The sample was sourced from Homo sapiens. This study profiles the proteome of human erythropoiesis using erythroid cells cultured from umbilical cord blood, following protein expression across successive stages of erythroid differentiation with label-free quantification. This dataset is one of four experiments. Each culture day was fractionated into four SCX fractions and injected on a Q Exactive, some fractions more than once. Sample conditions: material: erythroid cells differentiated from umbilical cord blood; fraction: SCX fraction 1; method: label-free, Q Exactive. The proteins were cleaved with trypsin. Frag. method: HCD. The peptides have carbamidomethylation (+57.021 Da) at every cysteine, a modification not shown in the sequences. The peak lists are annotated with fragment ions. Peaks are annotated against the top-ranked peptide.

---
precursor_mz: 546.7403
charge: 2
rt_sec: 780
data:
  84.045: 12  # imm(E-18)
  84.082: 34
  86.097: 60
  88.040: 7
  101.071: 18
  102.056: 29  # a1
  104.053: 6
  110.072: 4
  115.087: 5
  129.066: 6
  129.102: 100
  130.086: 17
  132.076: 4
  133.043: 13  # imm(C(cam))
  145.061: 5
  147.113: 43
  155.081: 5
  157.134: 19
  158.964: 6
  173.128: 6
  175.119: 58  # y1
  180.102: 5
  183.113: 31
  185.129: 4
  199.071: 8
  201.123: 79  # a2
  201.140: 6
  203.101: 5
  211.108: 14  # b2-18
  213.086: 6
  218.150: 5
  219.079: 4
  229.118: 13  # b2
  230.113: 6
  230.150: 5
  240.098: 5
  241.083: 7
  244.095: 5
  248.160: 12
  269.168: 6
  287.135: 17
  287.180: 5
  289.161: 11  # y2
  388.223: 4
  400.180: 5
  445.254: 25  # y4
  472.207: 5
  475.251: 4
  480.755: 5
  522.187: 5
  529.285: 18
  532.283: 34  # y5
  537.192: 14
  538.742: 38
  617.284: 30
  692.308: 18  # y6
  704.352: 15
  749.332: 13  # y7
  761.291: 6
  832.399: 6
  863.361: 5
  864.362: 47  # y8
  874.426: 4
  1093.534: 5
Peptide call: EVN(+0.98)GCSGVNR
ID confidence: confident, 99%
Lower-ranked matches: nothing close
Explained intensity: 36%
Bonds covered: 7 of 9
Source protein: Rho GTPase-activating protein 11A (ARHGAP11A, Q6P4F7)
Position in protein: 447-456
Neutral mass: 1091.466 Da
Order taken from the database: E1-V2, G7-V8